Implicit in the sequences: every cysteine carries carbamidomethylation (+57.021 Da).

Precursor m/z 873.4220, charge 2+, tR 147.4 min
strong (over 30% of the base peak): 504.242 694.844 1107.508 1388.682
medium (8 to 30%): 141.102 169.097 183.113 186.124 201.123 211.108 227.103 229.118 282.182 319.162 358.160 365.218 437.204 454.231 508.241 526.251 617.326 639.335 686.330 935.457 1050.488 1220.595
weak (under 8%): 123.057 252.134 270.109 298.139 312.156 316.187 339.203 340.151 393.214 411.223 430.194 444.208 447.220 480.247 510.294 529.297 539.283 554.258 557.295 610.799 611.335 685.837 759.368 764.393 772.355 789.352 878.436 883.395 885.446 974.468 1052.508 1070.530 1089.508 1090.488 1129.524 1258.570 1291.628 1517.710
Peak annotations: none
Best match: unknown
Observed mass: 1744.829 Da

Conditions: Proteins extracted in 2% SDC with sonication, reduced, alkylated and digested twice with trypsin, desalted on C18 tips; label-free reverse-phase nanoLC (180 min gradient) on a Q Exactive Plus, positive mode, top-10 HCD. Recorded for this sample: organism: Synechococcus; treatment: cyanophage infection. Proteins were cut into peptides with trypsin. The data were collected using HCD fragmentation.